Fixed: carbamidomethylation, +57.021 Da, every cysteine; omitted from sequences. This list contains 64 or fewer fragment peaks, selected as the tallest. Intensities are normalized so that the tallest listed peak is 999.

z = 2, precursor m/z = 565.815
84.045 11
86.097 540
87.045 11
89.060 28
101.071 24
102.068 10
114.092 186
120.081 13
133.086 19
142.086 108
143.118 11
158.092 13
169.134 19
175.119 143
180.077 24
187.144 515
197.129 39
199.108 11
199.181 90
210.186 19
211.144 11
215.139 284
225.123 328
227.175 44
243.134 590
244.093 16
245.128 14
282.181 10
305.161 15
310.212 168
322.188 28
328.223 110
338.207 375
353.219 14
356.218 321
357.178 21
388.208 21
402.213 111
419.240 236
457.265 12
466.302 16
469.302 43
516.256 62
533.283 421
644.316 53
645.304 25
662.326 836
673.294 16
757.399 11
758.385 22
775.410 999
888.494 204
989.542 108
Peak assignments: y(1) +R = 175.119, y(2) +F = 322.188, y(3) +P = 419.240, y(4) +N = 533.283, y(5) +E = 662.326, y(6) +L = 775.410, y(6)++ = 388.208, y(7) +L = 888.494, y(8) +T = 989.542, b(1) +[Acetyl]-V = 142.086, b(2) +T = 243.134, b(3) +L = 356.218, b(4) +L = 469.302, y(1)-NH3 = 158.092, y(2)-NH3 = 305.161, y(3)-NH3 = 402.213, y(4)-NH3 = 516.256, y(5)-H2O = 644.316, y(5)-NH3 = 645.304, y(6)-H2O = 757.399, y(6)-NH3 = 758.385, b(2)-H2O = 225.123, b(3)-H2O = 338.207, a(1) = 114.092, a(2) = 215.139, a(3) = 328.223, int(LL-CO) = 199.181, int(LL) = 227.175, int(EN) = 244.093, int(PF) = 245.128, int(LEN) = 357.178, int(TLLE) = 457.265, imm(E-H2O) = 84.045, imm(L/I) = 86.097, imm(F) = 120.081
What it could be:
- [Acetyl]-VTLLENPFR, firm
PTMs: acetylation on the N-terminus | Formula: C52H83N13O15 | Cleavages seen: 8 of 8 | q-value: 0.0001 | Source protein: Glucose-6-phosphate 1-dehydrogenase (zwf, P73411) | Taxon: Synechocystis sp. | Order not shown by the fragments: none

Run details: The origin of the sample is Synechocystis sp. PCC 6803 substr. GT-I. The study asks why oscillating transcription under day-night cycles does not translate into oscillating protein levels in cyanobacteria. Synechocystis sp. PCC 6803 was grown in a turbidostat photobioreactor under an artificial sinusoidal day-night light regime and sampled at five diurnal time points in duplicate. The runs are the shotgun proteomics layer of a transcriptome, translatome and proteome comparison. Experimental condition: strain: PCC 6803 substrain GT-I; material: cells; medium: BG-11; setting: turbidostat photobioreactor, artificial day-night light regime, 7% CO2. enzyme=trypsin. MS instrument: Q Exactive HF | fragmentation: HCD.